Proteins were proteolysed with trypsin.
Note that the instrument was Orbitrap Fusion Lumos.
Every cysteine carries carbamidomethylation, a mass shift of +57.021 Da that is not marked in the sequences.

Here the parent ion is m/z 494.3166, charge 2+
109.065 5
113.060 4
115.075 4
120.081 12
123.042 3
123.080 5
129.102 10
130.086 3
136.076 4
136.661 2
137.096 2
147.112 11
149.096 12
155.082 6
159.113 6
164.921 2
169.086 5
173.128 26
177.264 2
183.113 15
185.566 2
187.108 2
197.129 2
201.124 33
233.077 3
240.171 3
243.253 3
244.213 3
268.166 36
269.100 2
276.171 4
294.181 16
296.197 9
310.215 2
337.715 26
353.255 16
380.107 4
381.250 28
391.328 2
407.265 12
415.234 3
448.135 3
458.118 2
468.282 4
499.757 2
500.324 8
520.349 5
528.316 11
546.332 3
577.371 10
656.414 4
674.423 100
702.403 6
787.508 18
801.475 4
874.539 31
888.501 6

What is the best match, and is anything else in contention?
ISLPGLLFK 0.99

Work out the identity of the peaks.
y1 147.112, y2 294.181, y3 407.265, y4 520.349, y5 577.371, y6 674.423, y6(2+) 337.715, y7 787.508, y8 874.539, b2 201.124, b5 468.282, y1-18 129.102, y1-17 130.086, y2-18 276.171, b2-18 183.113, b3-18 296.197, a2 173.128, internal PG 155.082, internal LPG 268.166, internal LPGL 381.250, internal PGLLF 528.316, Imm-F 120.081